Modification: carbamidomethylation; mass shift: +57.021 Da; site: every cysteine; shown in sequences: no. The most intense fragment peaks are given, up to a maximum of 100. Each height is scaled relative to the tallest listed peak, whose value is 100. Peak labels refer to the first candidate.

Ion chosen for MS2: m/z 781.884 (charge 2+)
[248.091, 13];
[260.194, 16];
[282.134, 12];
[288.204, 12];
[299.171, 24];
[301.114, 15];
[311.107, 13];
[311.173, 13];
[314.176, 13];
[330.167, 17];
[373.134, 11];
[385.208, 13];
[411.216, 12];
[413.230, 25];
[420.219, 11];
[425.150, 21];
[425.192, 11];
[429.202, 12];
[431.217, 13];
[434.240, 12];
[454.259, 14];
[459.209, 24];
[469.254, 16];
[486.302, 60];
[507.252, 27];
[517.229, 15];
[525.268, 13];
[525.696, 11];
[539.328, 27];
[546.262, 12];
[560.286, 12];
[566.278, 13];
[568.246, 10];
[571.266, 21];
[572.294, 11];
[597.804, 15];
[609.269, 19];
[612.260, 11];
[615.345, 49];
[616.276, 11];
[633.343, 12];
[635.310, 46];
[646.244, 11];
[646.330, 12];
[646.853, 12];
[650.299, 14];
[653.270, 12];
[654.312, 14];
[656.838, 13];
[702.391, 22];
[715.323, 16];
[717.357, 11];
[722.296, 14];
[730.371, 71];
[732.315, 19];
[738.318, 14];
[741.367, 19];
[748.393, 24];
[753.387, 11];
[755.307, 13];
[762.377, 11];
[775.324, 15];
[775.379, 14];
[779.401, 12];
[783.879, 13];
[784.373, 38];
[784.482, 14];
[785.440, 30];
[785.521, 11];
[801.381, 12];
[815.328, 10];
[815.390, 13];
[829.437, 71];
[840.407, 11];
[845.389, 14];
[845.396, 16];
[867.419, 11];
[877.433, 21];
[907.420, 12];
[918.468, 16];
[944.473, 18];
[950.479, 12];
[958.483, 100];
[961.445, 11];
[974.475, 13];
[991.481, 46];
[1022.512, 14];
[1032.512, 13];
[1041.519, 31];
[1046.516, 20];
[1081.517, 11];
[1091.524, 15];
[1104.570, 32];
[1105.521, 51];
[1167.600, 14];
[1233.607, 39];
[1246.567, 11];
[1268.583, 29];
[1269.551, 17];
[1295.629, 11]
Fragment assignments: 420.219 = y4, 507.252 = y5, 635.310 = y6, 748.393 = y7, 877.433 = y8, 991.481 = y9, 1104.570 = y10, 1233.607 = y11, 330.167 = b3, 459.209 = b4, 572.294 = b5, 431.217 = a4
Assignment: SEIELNELQSSGTR
Probability: 0.99
Close rivals: none close
PTMs: none; Elemental formula: C63H107N19O27; Monoisotopic mass: 1561.7584 Da; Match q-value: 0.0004; Stretches of unproven order: S1-I3, S11-R14

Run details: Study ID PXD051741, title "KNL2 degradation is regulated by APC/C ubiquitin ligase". Species of origin: Arabidopsis thaliana. Recorded for this sample: extract: IgG bead affinity purification, in-gel tryptic digest. Cleavage enzyme: trypsin. Source instrument: maXis.